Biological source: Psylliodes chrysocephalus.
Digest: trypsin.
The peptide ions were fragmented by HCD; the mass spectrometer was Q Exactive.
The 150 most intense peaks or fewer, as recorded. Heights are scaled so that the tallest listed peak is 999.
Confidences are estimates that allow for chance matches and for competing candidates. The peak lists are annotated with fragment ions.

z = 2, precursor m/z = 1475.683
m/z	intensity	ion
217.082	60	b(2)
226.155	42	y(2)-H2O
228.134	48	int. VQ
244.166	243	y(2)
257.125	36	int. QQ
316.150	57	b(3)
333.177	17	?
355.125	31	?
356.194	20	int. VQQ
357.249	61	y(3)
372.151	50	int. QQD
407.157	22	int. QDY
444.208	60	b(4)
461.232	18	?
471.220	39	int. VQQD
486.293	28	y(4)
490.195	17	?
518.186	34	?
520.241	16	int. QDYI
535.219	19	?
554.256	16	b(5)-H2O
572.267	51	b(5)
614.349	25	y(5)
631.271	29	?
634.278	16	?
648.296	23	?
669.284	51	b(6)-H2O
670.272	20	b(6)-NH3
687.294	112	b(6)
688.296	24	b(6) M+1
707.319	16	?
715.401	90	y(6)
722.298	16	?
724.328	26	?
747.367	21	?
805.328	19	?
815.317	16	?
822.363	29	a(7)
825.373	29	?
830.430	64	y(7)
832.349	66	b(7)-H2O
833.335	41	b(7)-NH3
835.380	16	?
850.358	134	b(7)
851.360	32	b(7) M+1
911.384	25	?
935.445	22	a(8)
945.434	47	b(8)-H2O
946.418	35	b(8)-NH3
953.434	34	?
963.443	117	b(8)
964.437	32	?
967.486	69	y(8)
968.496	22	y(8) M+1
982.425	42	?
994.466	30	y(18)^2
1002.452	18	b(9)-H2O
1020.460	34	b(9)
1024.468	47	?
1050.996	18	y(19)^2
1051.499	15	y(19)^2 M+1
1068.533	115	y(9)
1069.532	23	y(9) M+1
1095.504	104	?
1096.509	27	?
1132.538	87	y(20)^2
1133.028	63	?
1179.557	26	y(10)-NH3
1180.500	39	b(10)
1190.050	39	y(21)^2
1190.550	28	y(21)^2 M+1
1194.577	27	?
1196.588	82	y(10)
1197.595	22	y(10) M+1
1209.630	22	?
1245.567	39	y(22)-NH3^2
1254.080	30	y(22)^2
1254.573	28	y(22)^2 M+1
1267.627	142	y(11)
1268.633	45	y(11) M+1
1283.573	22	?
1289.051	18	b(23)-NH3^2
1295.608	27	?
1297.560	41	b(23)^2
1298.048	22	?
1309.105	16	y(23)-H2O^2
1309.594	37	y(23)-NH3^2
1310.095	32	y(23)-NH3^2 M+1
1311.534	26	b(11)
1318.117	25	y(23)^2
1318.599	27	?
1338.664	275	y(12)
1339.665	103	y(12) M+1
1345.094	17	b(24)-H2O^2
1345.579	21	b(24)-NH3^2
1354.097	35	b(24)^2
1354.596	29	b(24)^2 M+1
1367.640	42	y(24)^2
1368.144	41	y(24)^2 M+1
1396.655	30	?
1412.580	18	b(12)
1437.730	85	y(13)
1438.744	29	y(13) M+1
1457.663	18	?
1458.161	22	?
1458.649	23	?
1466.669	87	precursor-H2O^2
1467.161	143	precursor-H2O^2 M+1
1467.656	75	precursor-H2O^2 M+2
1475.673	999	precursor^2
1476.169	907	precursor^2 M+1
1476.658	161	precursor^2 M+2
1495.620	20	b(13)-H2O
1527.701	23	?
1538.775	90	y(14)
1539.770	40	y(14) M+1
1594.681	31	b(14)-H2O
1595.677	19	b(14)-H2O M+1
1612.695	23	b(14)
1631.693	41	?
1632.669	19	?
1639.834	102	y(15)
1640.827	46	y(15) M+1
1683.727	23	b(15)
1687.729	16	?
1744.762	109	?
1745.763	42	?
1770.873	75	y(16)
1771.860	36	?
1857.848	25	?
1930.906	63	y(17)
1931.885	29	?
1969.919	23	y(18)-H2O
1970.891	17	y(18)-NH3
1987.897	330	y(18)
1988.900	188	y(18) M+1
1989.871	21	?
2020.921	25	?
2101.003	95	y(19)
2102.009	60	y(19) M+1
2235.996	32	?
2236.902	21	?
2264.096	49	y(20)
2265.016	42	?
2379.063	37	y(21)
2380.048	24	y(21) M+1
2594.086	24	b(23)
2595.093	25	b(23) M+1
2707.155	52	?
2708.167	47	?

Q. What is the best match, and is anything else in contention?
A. {"SEVQQDYIGC(cam)MTTVAAQTHDTQEIPK": "near certain, 99%"}